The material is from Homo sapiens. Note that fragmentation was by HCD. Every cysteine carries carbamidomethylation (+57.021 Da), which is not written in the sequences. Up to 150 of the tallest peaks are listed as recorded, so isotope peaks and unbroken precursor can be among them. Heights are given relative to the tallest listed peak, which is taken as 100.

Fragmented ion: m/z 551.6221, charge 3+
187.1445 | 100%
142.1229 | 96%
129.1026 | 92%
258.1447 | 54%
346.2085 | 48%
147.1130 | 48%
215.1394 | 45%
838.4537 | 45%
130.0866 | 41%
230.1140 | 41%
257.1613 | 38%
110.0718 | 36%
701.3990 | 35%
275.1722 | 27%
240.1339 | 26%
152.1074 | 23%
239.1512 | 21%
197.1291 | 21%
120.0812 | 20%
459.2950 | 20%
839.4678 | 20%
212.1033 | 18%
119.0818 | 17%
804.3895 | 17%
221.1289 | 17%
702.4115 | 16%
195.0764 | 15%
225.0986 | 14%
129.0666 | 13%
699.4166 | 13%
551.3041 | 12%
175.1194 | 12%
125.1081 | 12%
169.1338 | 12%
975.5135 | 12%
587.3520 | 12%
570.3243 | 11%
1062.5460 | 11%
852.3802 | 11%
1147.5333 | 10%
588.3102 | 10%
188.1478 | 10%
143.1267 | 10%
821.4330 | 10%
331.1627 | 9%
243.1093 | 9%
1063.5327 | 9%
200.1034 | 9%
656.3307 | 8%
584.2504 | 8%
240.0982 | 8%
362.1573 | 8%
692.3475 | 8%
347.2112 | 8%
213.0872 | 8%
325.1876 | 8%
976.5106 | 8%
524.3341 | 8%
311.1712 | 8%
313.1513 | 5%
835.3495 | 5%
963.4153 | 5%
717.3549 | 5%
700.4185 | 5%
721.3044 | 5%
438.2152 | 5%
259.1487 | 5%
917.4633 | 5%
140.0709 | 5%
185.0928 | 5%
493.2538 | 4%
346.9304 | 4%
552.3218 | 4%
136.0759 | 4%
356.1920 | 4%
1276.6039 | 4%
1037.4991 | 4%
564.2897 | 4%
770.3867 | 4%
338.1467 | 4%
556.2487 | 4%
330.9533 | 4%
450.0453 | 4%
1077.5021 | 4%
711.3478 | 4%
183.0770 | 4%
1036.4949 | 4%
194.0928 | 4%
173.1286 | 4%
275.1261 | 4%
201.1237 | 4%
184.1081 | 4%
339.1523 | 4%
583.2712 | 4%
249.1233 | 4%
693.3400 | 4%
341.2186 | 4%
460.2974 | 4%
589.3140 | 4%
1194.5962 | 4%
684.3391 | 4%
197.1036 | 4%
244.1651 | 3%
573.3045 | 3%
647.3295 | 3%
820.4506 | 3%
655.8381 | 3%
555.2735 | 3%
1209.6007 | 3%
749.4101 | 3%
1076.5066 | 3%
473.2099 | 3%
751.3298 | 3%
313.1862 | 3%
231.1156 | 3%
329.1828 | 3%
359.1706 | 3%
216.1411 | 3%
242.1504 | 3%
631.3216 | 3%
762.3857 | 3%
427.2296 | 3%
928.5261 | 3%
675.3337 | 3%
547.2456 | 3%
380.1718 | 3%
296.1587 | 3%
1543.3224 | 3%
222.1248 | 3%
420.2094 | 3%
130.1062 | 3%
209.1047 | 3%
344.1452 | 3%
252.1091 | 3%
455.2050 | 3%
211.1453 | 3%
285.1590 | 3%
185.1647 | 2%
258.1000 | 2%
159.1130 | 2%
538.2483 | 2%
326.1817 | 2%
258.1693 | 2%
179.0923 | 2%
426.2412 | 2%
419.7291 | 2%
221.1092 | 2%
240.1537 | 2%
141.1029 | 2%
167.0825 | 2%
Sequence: ITQTFSHHNQLAQK, almost certain
Precursor mass error: +0.9 ppm; Share of listed intensity explained: 59%; Protein match: Nuclear migration protein nudC (NUDC, Q9Y266); Protein's organism: Homo sapiens
Assignments:
y(1): 147.1130
y(2): 275.1722
y(3): 346.2085
y(4): 459.2950
y(5): 587.3520
y(6): 701.3990
y(7): 838.4537
y(7)++: 419.7291
y(8): 975.5135
y(9): 1062.5460
y(11)++: 655.8381
y(13)++: 770.3867
b(2): 215.1394
y(1)-H2O: 129.1026
y(1)-NH3: 130.0866
y(2)-H2O: 257.1613
y(2)-NH3: 258.1447
y(3)-NH3: 329.1828
y(5)-NH3: 570.3243
y(7)-NH3: 821.4330
y(12)-NH3++: 711.3478
b(2)-H2O: 197.1291
b(3)-H2O: 325.1876
b(5)-H2O: 573.3045
a(2): 187.1445
internal SH-CO: 197.1036
internal AQ: 200.1034
internal TQ-H2O: 212.1033
internal TF-CO: 221.1289
internal SH: 225.0986
internal TQ: 230.1140
internal TF-H2O: 231.1156
internal QL: 242.1504
internal NQ: 243.1093
internal TF: 249.1233
internal HN: 252.1091
internal HH: 275.1261
internal TQT-H2O: 313.1513
internal QLA: 313.1862
internal TQT: 331.1627
internal SHH-H2O: 344.1452
internal NQL: 356.1920
internal SHH: 362.1573
internal NQLA: 427.2296
internal HNQL: 493.2538
imm H: 110.0718
imm F: 120.0812
y(1)-H2O M+1: 130.1062
a(2) M+1: 188.1478
b(2) M+1: 216.1411
y(2)-NH3 M+1: 259.1487
y(3) M+1: 347.2112
y(4) M+1: 460.2974
y(8) M+1: 976.5106